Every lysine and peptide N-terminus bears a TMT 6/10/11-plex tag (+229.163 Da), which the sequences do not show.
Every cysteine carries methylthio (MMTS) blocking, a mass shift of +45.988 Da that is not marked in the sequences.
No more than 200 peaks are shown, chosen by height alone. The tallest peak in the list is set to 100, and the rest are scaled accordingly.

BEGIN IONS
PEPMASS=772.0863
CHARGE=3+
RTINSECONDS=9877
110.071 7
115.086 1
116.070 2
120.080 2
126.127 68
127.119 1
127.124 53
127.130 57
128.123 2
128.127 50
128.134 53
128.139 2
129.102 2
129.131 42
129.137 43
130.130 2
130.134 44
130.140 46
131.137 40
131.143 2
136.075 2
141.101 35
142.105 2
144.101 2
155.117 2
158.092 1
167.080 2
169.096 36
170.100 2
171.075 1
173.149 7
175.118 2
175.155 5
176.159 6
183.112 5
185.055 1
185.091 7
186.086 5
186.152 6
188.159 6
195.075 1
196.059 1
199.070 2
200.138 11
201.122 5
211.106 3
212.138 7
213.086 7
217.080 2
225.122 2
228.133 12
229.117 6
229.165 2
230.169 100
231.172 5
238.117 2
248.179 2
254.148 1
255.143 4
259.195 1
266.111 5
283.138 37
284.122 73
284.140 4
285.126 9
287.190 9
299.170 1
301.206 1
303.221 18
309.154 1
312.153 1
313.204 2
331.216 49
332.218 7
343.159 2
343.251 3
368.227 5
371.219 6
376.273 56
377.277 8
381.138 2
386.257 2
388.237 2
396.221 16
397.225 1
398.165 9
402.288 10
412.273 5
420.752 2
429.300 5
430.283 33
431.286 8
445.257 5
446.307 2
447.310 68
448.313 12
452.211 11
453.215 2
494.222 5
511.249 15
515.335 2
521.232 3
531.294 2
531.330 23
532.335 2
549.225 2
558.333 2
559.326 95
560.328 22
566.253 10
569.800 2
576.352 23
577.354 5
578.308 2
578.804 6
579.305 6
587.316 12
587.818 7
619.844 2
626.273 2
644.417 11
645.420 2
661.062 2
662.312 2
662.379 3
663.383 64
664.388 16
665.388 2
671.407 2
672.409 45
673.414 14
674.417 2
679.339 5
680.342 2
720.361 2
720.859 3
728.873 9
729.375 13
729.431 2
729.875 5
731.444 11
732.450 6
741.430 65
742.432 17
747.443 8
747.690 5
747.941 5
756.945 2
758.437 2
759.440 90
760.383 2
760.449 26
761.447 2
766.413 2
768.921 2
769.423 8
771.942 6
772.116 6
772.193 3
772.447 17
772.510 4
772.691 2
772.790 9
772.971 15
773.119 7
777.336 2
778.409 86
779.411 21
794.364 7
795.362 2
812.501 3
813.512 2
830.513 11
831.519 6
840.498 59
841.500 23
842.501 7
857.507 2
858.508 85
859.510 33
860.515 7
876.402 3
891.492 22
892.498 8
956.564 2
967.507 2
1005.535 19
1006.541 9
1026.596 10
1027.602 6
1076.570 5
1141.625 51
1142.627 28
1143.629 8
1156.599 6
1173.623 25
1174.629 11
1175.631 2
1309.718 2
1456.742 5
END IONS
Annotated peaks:
126.127: tag reporter
127.119: tag reporter
127.124: tag reporter
127.130: tag reporter
128.123: tag reporter
128.127: tag reporter
128.134: tag reporter
128.139: tag reporter
129.131: tag reporter
129.137: tag reporter
130.130: tag reporter
130.134: tag reporter
130.140: tag reporter
131.137: tag reporter
131.143: tag reporter
141.101: internal PA-28
142.105: internal PA-28 isotope
158.092: internal AN-28
169.096: internal PA
170.100: internal PA isotope
183.112: internal LS-18
185.091: internal DP-28
186.086: internal AN
199.070: internal SE-18
200.138: internal NL-28
201.122: internal LS
211.106: internal VE-18
213.086: internal DP
217.080: internal SE
228.133: internal NL
229.117: internal VE
230.169: cleaved tag
231.172: cleaved tag isotope
283.138: internal PAN
284.122: internal PAD
284.140: internal PAN isotope
285.126: internal PAD isotope
299.170: internal ANL
303.221: a1
331.216: b1
332.218: b1 isotope
343.159: internal NLD
376.273: y1
377.277: y1 isotope
396.221: internal PANL
397.225: internal PANL isotope
398.165: internal DPAN
402.288: a2
412.273: b2-18
429.300: y2-18
430.283: b2
431.286: b2 isotope
447.310: y2
448.313: y2 isotope
452.211: internal PADPA
453.215: internal PADPA isotope
511.249: internal PANLD
531.330: a3
532.335: a3 isotope
559.326: b3
560.328: b3 isotope
566.253: internal PADPAN
576.352: y3
577.354: y3 isotope
578.308: y9-18^2
578.804: y9-17^2
579.305: y9-17^2 isotope
587.316: y9^2
587.818: y9^2 isotope
644.417: a4
645.420: a4 isotope
663.383: y4
664.388: y4 isotope
665.388: y4 2nd isotope
672.409: b4
673.414: b4 isotope
674.417: b4 2nd isotope
720.361: y12-17^2
720.859: y12-17^2 isotope
728.873: y12^2
729.375: y12^2 isotope
729.875: y12^2 2nd isotope
731.444: a5
732.450: a5 isotope
741.430: b5-18
742.432: b5-18 isotope
759.440: b5
760.449: b5 isotope
761.447: b5 2nd isotope
766.413: precursor-17^3
778.409: y5
779.411: y5 isotope
830.513: a6
831.519: a6 isotope
840.498: b6-18
841.500: b6-18 isotope
842.501: b6-18 2nd isotope
858.508: b6
859.510: b6 isotope
860.515: b6 2nd isotope
891.492: y6
892.498: y6 isotope
1005.535: y7
1006.541: y7 isotope
1026.596: b8
1027.602: b8 isotope
1076.570: y8
1141.625: b9
1142.627: b9 isotope
1143.629: b9 2nd isotope
1156.599: y9-17
1173.623: y9
1174.629: y9 isotope
1175.631: y9 2nd isotope
1309.718: b11
1456.742: y12
Peptide call: TVELSVPADPANLDSEAK, 99%
PTMs: only the fixed ones | Calculated monoisotopic mass: 2313.2470 Da | Error: -4.3 ppm | Bonds covered: 16 of 17 | Protein's organism: Rattus norvegicus

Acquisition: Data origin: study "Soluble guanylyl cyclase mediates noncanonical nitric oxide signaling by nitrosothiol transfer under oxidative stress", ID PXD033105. The study's record names Mus musculus and Rattus norvegicus. enzyme=trypsin. Acquisition instrument: Q Exactive HF.